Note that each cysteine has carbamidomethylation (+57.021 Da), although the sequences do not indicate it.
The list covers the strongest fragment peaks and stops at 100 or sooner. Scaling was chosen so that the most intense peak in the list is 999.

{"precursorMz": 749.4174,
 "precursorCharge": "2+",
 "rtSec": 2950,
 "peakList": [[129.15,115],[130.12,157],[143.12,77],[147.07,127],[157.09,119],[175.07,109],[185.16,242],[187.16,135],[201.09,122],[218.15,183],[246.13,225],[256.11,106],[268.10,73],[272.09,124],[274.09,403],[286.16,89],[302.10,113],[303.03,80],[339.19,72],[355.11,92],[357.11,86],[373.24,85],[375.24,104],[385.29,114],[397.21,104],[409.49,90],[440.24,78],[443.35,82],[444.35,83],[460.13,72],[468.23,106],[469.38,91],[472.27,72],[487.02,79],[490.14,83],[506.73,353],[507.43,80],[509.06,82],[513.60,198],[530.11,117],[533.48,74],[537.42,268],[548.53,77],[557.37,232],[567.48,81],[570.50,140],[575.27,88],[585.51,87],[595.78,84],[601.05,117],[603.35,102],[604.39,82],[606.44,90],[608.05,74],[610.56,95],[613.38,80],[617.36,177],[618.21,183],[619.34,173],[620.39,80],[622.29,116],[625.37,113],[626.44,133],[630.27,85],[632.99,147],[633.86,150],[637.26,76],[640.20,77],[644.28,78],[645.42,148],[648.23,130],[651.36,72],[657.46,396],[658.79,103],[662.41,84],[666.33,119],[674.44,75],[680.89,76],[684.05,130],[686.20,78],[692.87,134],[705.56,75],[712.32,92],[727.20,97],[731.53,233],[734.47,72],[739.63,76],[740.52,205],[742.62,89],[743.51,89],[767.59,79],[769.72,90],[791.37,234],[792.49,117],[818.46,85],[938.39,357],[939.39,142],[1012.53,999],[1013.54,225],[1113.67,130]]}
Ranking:
1. LAAETPALLRDEAK [0.99]
Modifications: none
Formula: C65H112N18O22
Precursor error: +0.3 ppm
Explained intensity: 33%
Backbone bonds with an ion: 9 of 13
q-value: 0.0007
Measured neutral mass: 1496.820 Da
Order not shown by the fragments: P6-L8, R10-E12
Fragment ions:
147.07 y1+ +K
218.15 y2+ +A
618.21 y5+ +RDE
731.53 y6+ +L
1012.53 y9+ +PAL
506.73 y9++
1113.67 y10+ +T
557.37 y10++
657.46 y12++ +AE
692.87 y13++ +A
185.16 b2+ +LA
256.11 b3+ +A
385.29 b4+ +E
767.59 b8+
130.12 y1-NH3+
201.09 y2-NH3+
468.23 b5-H2O+
157.09 a2+
740.52 parent-H2O++
1013.54 y9+ iso1

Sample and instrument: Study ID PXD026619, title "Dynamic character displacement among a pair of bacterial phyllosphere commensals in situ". The study covers Rhizobium sp. Leaf68 and Sphingomonas sp. Leaf257. Peptides were produced with trypsin as the protease. Tandem mass spectra were obtained on Orbitrap Fusion by means of HCD fragmentation. The fragment scans are low resolution (about ±0.5 m/z).